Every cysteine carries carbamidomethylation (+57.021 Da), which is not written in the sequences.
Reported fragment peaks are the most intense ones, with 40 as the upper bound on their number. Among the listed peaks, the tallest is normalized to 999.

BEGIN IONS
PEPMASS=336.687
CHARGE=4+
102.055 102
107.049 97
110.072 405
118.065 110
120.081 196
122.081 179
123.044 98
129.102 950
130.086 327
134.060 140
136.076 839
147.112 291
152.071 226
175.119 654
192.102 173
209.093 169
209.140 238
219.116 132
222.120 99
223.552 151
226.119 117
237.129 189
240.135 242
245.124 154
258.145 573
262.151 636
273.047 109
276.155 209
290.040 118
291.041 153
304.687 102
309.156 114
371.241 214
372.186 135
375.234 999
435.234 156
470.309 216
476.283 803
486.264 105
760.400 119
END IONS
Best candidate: NKELNKQNVEK, fairly high
Mods: none
Molecular formula: C56H98N18O20
Bonds covered: 3 of 10
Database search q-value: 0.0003
Protein: Eukaryotic translation initiation factor 5B (FUN12, P39730)
Protein's organism: Saccharomyces cerevisiae
Residues whose order the peaks leave open: N1-E3, L4-V9
Assignments:
ion	m/z
immonium E	102.055
y1-18	129.102
y1-17	130.086
y1	147.112
b2-17	226.119
y2-18	258.145
y2	276.155
b3	372.186

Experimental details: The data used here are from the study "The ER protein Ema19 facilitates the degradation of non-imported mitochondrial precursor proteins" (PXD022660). The study's record names Chlamydomonas reinhardtii and Saccharomyces cerevisiae. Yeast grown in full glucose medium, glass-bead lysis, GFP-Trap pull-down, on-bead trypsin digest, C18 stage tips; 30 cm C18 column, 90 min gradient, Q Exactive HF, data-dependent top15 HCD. The sample: material: cell lysate; medium: full medium with 2% glucose; extract: GFP-Trap co-immunoprecipitation, on-bead tryptic digest. The proteins had been digested by trypsin. Instrument = Q Exactive HF. Fragments with a clear isotope pattern were recalculated as singly charged ions.